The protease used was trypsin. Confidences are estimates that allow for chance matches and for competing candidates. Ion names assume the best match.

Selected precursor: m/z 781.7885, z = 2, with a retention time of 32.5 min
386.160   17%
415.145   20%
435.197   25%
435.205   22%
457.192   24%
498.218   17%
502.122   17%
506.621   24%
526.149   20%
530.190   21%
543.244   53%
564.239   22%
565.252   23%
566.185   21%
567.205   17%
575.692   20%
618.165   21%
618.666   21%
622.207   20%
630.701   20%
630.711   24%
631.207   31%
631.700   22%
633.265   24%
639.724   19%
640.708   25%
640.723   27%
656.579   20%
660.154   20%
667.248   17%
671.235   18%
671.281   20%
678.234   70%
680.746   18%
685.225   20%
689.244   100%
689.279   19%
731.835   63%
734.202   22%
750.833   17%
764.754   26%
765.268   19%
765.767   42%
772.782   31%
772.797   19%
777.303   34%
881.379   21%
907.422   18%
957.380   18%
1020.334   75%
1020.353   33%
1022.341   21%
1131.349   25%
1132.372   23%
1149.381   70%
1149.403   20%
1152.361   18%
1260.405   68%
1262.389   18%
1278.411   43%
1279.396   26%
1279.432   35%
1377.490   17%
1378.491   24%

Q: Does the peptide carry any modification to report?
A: Yes. Mods: phosphorylation on Y6 and phosphorylation on Y8.

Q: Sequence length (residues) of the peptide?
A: It has 11 residues.

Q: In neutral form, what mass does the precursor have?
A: The m/z less the proton mass (1.00728), all multiplied by 2, is 1561.562 Da.

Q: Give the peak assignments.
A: 435.205 [y3 +EMR] | 678.234 [y4 +Y(+79.97)] | 777.303 [y5 +V] | 1020.334 [y6 +Y(+79.97)] | 1149.381 [y7 +E] | 1278.411 [y8 +E] | 639.724 [y8++] | 1377.490 [y9 +V] | 689.244 [y9++] | 543.244 [b5] | 566.185 [y7-H2O++] | 1260.405 [y8-H2O] | 630.711 [y8-H2O++] | 631.207 [y8-NH3++] | 772.782 [parent-H2O++] | 502.122 [internal EEY(+79.97)] | 1378.491 [y9 isotope]

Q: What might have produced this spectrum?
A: NAVEEY(+79.97)VY(+79.97)EMR 99%

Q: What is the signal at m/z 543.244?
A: At m/z 543.244 the ion is b5, which denotes the first 5 residues (NAVEE), charge 1+.

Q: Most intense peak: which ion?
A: m/z 689.244 is assigned as y9++, that is, the last 9 residues (VEEYVYEMR), charge 2+.

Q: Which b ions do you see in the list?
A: b5.